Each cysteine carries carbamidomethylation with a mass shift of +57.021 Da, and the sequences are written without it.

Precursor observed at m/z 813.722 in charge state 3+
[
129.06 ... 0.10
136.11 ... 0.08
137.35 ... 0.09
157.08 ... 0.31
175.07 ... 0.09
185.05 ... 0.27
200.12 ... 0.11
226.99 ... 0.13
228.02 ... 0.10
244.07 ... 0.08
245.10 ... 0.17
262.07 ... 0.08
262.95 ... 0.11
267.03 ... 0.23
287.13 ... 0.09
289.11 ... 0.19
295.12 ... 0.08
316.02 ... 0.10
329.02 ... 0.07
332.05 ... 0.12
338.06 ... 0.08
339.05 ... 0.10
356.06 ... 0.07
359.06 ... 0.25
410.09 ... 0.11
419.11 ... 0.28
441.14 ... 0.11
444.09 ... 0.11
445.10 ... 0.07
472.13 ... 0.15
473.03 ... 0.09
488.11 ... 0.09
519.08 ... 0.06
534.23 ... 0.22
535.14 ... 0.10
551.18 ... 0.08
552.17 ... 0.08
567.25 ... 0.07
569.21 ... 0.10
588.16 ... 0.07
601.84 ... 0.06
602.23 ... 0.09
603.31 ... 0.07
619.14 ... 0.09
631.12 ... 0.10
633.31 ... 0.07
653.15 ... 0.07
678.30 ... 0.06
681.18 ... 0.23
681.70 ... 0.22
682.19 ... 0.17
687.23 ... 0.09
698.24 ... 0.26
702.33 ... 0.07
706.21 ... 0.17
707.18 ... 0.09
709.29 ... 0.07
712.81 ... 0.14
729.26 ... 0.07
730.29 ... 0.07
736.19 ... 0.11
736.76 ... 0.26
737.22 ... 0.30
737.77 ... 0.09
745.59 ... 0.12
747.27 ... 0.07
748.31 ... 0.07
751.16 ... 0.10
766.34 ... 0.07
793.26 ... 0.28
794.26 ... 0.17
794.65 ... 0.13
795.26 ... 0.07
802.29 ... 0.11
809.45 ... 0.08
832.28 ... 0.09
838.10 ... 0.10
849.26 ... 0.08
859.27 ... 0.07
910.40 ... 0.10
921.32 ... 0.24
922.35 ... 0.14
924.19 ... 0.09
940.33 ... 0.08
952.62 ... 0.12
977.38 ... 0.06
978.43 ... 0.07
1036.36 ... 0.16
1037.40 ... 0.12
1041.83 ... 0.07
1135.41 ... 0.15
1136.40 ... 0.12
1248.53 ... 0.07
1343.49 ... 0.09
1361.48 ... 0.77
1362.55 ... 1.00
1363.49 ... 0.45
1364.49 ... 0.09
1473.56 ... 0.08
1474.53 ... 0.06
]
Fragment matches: y1 +R = 175.07; y3 +IM = 419.11; y4 +D = 534.23; y6 +GD = 706.21; y7 +S = 793.26; y8 +K = 921.32; y9 +D = 1036.36; y10 +V = 1135.41; y12 +PE = 1361.48; y12^2 = 681.18; y13^2 +Q = 745.59; y14^2 +L = 802.29; b2 +AL = 185.05; b3 +F = 332.05; b10^2 = 588.16; b12^2 +EV = 702.33; y12-H2O = 1343.49; a2 = 157.08; y4 isotope = 535.14; y6 isotope = 707.18; y7 isotope = 794.26; y8 isotope = 922.35; y9 isotope = 1037.40; y10 isotope = 1136.40
Rank 1: ALFFDENLQPEVDKSGDDIMR, 0.99
PTMs: none | Bond coverage: 14 of 20 | Taxon: Trichodesmium erythraeum

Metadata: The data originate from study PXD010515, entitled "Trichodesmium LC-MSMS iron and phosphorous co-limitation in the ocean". The sample under study is from Trichodesmium erythraeum IMS101. Sample details: strain: IMS101. Digestion enzyme: trypsin. MS used: Orbitrap Fusion. MS2 resolution: low (0.5 m/z tolerance).